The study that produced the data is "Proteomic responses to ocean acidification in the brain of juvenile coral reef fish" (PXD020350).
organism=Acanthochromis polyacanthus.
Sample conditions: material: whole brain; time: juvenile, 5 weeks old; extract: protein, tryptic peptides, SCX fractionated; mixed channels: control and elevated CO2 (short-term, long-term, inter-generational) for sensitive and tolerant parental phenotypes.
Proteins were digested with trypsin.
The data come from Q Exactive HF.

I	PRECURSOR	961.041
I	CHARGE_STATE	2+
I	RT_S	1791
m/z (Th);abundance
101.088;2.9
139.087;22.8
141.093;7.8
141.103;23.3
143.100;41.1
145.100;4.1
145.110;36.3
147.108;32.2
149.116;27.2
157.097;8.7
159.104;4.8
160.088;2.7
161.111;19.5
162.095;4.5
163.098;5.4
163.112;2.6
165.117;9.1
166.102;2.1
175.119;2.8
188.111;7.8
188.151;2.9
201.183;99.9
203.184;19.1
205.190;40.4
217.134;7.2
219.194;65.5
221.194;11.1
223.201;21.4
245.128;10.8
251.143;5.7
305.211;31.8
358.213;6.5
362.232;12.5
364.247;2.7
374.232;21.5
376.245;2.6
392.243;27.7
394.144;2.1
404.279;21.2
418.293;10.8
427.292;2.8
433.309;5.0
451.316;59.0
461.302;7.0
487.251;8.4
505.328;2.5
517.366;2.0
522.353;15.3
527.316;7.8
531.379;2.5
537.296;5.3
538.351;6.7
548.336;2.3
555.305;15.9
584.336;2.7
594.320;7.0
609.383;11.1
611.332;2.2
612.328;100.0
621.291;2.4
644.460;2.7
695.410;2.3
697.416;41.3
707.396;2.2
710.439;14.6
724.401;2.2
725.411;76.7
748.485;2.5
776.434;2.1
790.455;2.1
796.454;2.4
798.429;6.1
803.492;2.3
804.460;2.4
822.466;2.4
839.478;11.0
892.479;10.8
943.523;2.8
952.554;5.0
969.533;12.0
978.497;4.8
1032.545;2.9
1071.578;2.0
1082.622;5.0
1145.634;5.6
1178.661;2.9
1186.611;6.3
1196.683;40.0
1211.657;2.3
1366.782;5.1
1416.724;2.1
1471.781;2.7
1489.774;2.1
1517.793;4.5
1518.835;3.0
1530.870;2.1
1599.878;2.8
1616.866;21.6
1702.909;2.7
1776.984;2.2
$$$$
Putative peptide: (itraq8)-SYGIPFIETSAK(itraq8)
Conf.: probable, 90%
Mods: an iTRAQ 8-plex tag on the N-terminus and an iTRAQ 8-plex tag on K12 | Molecular formula: C75[13C]14H141N19[15N]2O25 | Theoretical neutral mass: 1920.0818 Da | Backbone bonds with an ion: 11 of 11 | Measured neutral mass: 1920.067 Da
Peak assignments:
305.211  whole tag
358.213  internal-IPF
364.247  a1
392.243  b1
433.309  y1-H2O
451.316  y1
487.251  internal-PFIE
505.328  y2-NH3
522.353  y2
527.316  a2
537.296  b2-H2O
555.305  b2
584.336  a3
594.320  b3-H2O
609.383  y3
612.328  b3
697.416  a4
707.396  b4-H2O
710.439  y4
725.411  b4
804.460  b5-H2O
822.466  b5
839.478  y5
952.554  y6
969.533  b6
1082.622  b7
1178.661  y8-H2O
1196.683  y8
1211.657  b8
1366.782  y10